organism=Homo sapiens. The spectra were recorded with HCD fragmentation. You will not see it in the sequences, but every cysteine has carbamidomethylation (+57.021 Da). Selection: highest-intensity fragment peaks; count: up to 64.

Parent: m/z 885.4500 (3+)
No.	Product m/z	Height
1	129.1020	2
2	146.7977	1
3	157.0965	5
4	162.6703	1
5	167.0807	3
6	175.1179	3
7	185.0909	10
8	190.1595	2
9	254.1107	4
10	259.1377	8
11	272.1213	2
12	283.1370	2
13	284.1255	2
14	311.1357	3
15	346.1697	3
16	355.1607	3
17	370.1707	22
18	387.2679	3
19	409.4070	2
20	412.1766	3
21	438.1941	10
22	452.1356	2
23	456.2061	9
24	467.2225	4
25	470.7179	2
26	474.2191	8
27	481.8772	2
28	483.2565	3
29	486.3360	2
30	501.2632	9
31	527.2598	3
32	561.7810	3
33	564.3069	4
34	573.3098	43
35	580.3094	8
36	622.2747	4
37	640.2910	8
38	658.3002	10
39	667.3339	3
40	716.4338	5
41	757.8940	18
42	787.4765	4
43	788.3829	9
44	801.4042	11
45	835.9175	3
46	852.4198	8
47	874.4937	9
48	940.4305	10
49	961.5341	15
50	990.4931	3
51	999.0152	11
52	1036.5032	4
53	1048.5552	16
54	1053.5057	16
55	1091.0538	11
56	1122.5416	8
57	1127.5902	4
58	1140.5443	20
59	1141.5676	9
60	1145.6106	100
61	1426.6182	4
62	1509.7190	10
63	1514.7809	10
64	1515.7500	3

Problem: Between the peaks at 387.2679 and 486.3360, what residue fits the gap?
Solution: Gap: 99.0681 | Match: valine (V) | Residue mass: 99.0684

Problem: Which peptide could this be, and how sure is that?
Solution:
- PSSTTPSPGGALSPSGQPSSSATEVVLR	0.90

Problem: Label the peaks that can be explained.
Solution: 175.1179 [y1+ +R] | 387.2679 [y3+ +VL] | 486.3360 [y4+ +V] | 716.4338 [y6+ +TE] | 787.4765 [y7+ +A] | 874.4937 [y8+ +S] | 961.5341 [y9+ +S] | 1048.5552 [y10+ +S] | 1145.6106 [y11+ +P] | 573.3098 [y11++] | 1514.7809 [y15+] | 757.8940 [y15++] | 801.4042 [y16++ +S] | 999.0152 [y21++] | 1091.0538 [y23++ +PS] | 1141.5676 [y24++ +T] | 185.0909 [b2+ +PS] | 272.1213 [b3+ +S] | 474.2191 [b5+ +TT] | 658.3002 [b7+ +PS] | 940.4305 [b11+] | 1053.5057 [b12+ +L] | 1140.5443 [b13+ +S] | 1509.7190 [b17+] | 1127.5902 [y11-H2O+] | 564.3069 [y11-H2O++] | 990.4931 [y21-NH3++] | 167.0807 [b2-H2O+] | 254.1107 [b3-H2O+] | 355.1607 [b4-H2O+] | 456.2061 [b5-H2O+] | 640.2910 [b7-H2O+] | 1122.5416 [b13-H2O+] | 157.0965 [a2+] | 283.1370 [GQP internal] | 370.1707 [PSGQ internal] | 467.2225 [PSGQP internal] | 483.2565 [PGGALS internal]

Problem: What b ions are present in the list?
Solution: b2, b3, b5, b7, b11, b12, b13 and b17.

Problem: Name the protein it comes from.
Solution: Bridging integrator 2 (BIN2, Q9UBW5), residues 363 to 390.